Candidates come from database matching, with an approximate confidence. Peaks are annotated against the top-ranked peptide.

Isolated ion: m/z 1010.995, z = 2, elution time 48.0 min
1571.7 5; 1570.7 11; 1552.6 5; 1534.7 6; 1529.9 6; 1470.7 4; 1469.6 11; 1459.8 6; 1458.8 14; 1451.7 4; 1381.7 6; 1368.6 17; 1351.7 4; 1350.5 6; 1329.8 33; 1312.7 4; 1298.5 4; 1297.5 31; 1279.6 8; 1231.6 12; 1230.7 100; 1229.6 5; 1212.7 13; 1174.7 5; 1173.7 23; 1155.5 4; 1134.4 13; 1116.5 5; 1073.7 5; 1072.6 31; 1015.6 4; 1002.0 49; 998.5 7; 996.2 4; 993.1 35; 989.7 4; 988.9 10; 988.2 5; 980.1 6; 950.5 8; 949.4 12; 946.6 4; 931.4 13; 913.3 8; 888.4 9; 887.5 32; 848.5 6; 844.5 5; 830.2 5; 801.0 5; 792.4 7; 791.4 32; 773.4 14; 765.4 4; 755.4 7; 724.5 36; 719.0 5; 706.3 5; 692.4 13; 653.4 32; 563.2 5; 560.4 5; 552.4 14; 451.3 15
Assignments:
ion	m/z
y1 +K[TMTpro]	451.3
y2 +T	552.4
y3 +T	653.4
y4 +A	724.5
y5 +Y	887.5
y6 +Q	1015.6
y7 +G	1072.6
y8 +T	1173.7
y9 +G	1230.7
y10 +V	1329.8
y11 +E	1458.8
y12 +A	1529.9
y12²⁺	765.4
y13²⁺ +A	801.0
y14²⁺ +S	844.5
b6	563.2
b7 +E	692.4
b8 +V	791.4
b9 +G	848.5
b10 +T	949.4
b12 +GQ	1134.4
b13 +Y	1297.5
b14 +A	1368.6
b15 +T	1469.6
b16 +T	1570.7
y6-NH3	998.5
y9-H2O	1212.7
y10-NH3	1312.7
b8-H2O	773.4
b10-H2O	931.4
b12-H2O	1116.5
b13-H2O	1279.6
b14-H2O	1350.5
b15-H2O	1451.7
b16-H2O	1552.6
precursor-H2O²⁺	1002.0
b8 13C	792.4
y5 13C	888.4
b10 13C	950.5
y7 13C	1073.7
y8 13C	1174.7
y9 13C	1231.6
b13 13C	1298.5
b14-H2O 13C	1351.7
y11 13C	1459.8
b15 13C	1470.7
b16 13C	1571.7
Plausible peptides: {"DSMSAAEVGTGQYATTK[TMTpro]": "99%"}
Modifications: a TMTpro tag on K17
Calculated monoisotopic mass: 2019.9744 Da
Bond coverage: 14 of 16
Measured neutral mass: 2019.975 Da
Residues whose order the peaks leave open: D1-M3

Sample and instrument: Organism of origin: Homo sapiens. Sample conditions: strain: neuroblastoma cell line expressing inducible ALK-BirA*; material: cells; extract: streptavidin pull-down of biotinylated proteins. Proteins were subjected to digestion with trypsin. Fragmentation was carried out by CID, with Orbitrap Fusion Lumos as the instrument. Expect fragment mass errors of up to 0.5 m/z.